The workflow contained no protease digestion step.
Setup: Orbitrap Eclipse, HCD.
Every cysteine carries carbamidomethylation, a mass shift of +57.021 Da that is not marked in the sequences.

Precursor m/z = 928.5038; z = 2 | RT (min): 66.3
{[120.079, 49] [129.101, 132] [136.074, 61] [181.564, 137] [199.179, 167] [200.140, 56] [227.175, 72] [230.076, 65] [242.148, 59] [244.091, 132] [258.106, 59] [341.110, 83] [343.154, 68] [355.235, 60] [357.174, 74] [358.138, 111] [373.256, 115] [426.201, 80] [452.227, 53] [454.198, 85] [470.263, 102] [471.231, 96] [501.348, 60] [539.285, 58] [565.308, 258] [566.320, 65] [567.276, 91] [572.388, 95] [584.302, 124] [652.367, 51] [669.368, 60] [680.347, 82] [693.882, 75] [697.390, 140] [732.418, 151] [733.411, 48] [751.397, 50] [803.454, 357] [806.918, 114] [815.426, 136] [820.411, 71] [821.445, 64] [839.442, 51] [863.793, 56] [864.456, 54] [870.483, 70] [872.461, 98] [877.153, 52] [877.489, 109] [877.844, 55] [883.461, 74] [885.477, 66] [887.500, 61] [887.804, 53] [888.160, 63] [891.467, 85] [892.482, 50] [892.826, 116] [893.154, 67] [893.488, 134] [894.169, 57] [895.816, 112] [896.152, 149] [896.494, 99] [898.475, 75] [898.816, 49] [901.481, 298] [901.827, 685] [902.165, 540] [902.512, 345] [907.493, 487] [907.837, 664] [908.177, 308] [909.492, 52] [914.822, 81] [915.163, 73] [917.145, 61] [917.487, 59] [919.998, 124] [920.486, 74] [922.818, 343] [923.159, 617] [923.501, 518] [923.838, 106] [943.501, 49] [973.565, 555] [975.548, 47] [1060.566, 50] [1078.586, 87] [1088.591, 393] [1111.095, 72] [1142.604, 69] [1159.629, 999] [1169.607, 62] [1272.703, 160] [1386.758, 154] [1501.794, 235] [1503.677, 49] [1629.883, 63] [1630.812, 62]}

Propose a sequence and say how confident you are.
LLQDNIADAVACAKRVV - firm

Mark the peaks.
373.26  y3
501.35  y4
572.39  y5
732.42  y6
803.45  y7
973.57  y9
1088.59  y10
1159.63  y11
1272.70  y12
1386.76  y13
693.88  y13^2
1501.79  y14
751.40  y14^2
815.43  y15^2
227.18  b2
355.24  b3
470.26  b4
584.30  b5
697.39  b6
883.46  b8
1142.60  y11-NH3
806.92  y15-NH3^2
567.28  b5-NH3
199.18  a2
920.00  precursor-NH3^2
358.14  internal QDN

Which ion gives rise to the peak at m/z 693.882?
Identity of m/z 693.882: y13^2 - the last 13 residues (NIADAVACAKRVV), charge 2+.

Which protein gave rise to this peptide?
Lysozyme C (LYZ, P61626), residues 102 to 118.

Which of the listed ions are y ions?
y3, y4, y5, y6, y7, y9, y10, y11, y12, y13, y14 and y15.